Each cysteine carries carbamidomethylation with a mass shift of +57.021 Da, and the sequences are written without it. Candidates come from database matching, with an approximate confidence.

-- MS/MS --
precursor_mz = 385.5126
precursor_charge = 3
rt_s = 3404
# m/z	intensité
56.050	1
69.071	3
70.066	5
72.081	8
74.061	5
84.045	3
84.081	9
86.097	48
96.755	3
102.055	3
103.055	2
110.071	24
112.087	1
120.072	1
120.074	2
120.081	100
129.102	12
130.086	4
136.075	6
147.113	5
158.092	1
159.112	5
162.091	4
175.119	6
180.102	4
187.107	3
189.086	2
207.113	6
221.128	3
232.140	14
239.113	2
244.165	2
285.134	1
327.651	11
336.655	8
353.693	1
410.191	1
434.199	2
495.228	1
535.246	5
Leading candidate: FSTFHTSDGR
ID confidence: 99%
Alternative assignments: nothing close
Formula: C50H71N15O17; Calculated monoisotopic mass: 1153.5152 Da; Mass error: +0.6 ppm; Bonds covered: 6 of 9; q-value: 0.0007; Observed mass: 1153.516 Da; Stretches of unproven order: F1-T3, S7-D8
Ions assigned: imm(T) (74.061), imm(H) (110.071), imm(R-NH3) (112.087), imm(F) (120.081), y1-NH3 (158.092), y1 (175.119), internal ST (189.086), a2 (207.113), y2 (232.140), internal HT (239.113), internal FH (285.134), y6-H2O 2+ (327.651), y6 2+ (336.655), y7 2+ (410.191), y4 (434.199), y9-H2O 2+ (495.228), y5 (535.246)

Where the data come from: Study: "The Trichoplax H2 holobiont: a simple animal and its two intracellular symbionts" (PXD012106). The biological source of the sample is Trichoplax sp. H2. Experimental condition: material: whole animals. Digestion enzyme: trypsin. Instrument: Q Exactive, HCD.